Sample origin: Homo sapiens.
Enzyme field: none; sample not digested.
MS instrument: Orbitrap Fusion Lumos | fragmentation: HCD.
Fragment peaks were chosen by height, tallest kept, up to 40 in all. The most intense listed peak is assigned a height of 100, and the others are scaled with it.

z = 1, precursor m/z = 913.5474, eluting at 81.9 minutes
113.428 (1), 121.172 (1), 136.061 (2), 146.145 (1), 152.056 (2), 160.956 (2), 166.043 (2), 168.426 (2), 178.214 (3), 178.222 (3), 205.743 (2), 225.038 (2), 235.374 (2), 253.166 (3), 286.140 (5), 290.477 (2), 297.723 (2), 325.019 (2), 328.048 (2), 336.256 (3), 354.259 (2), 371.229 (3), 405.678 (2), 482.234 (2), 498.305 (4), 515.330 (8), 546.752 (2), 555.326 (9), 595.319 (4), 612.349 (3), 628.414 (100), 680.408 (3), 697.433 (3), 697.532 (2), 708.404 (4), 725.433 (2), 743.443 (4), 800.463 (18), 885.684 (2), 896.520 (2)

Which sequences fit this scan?
IGDIRGIGL
Conf.: 99%

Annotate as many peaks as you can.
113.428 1 none
121.172 1 none
136.061 2 none
146.145 1 none
152.056 2 none
160.956 2 none
166.043 2 none
168.426 2 none
178.214 3 none
178.222 3 none
205.743 2 none
225.038 2 none
235.374 2 none
253.166 3 none
286.140 5 b3
290.477 2 none
297.723 2 none
325.019 2 none
328.048 2 none
336.256 3 none
354.259 2 none
371.229 3 none
405.678 2 none
482.234 2 none
498.305 4 y5-NH3
515.330 8 y5
546.752 2 none
555.326 9 b5
595.319 4 b6-NH3
612.349 3 b6
628.414 100 y6
680.408 3 none
697.433 3 a7
697.532 2 none
708.404 4 b7-NH3
725.433 2 b7
743.443 4 y7
800.463 18 y8
885.684 2 none
896.520 2 prec-NH3

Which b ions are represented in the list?
b3, b5, b6 and b7.

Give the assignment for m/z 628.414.
m/z 628.414 is identified as y6, representing the last 6 residues (IRGIGL), charge 1+.